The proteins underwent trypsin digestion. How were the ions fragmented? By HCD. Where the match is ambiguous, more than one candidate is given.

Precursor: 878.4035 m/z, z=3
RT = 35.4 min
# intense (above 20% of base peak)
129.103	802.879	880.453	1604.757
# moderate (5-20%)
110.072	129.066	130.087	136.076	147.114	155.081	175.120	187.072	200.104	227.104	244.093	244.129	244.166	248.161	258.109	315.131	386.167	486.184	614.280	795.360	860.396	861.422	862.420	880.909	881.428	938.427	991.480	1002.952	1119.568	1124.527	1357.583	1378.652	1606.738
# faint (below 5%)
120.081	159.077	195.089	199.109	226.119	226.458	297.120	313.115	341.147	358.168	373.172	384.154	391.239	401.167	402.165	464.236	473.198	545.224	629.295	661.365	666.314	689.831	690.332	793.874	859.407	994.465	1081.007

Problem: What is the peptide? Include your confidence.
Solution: GAADASGVEN[+0.9840]GVPESGDKPVEMATDTK
Est. probability: 0.90

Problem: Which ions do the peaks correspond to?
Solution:
* 129.066 = b2
* 129.103 = y1-H2O
* 130.087 = y1-NH3
* 147.114 = y1
* 159.077 = int. AS
* 187.072 = int. AD
* 199.109 = int. PE-CO
* 200.104 = b3
* 227.104 = int. PE
* 244.129 = int. DK
* 248.161 = y2
* 258.109 = int. AAD
* 297.120 = b4-H2O
* 315.131 = b4
* 373.172 = int. SGVE
* 386.167 = b5
* 401.167 = int. GVEN[+0.9840]
* 464.236 = y4
* 473.198 = b6
* 486.184 = int. PESGD
* 614.280 = int. PESGDK
* 629.295 = b8
* 666.314 = y6
* 689.831 = y13²⁺
* 690.332 = y13²⁺ isotope
* 793.874 = y15-H2O²⁺
* 795.360 = y7
* 802.879 = y15²⁺
* 938.427 = y18²⁺
* 991.480 = y9
* 1002.952 = y19²⁺
* 1081.007 = y21²⁺
* 1119.568 = y10
* 1124.527 = y22²⁺
* 1378.652 = y13
* 1604.757 = y15

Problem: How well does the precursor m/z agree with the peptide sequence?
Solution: By calculation the m/z is 878.4010, which means an error of +2.9 ppm.